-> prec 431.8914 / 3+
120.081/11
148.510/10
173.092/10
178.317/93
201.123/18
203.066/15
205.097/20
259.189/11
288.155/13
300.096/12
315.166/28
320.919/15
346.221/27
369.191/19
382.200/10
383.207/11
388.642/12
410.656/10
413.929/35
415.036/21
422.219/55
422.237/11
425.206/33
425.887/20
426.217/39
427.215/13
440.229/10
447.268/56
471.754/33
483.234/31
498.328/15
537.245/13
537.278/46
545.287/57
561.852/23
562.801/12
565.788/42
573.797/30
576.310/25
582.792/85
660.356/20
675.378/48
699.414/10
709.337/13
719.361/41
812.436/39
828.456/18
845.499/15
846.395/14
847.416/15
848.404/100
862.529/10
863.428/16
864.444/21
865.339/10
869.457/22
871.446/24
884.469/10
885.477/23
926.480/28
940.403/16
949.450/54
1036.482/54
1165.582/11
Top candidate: FGFGGHVETSKK
Conf.: 99%
Modifications: none
Calculated monoisotopic mass: 1292.6513 Da
Bonds covered: 11 of 11
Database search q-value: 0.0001
Stretches of unproven order: none
Fragment ions: 120.081 is immonium F, 205.097 is b2, 259.189 is z2, 288.155 is y5-NH3²⁺, 346.221 is z3, 369.191 is c3, 425.206 is c4-H, 425.887 is precursor-H2O³⁺, 426.217 is c4, 447.268 is z4, 471.754 is y9²⁺, 483.234 is c5, 537.278 is z10²⁺, 545.287 is y10²⁺, 565.788 is z11²⁺, 573.797 is y11²⁺, 576.310 is z5, 582.792 is c11²⁺, 675.378 is z6, 719.361 is c7, 812.436 is z7, 828.456 is y7, 848.404 is c8, 869.457 is z8, 885.477 is y8, 926.480 is z9, 949.450 is c9, 1036.482 is c10

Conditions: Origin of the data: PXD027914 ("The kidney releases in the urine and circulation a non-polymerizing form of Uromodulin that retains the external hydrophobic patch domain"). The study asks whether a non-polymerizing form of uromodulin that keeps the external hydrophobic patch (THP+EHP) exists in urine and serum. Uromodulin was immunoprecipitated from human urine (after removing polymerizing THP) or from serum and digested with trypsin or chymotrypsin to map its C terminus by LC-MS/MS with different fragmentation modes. Sample conditions: organism: Homo sapiens; method: Orbitrap Fusion Lumos, trypsin digest, EThcD. The proteins underwent trypsin digestion. The technique used to fragment the peptides was EThcD.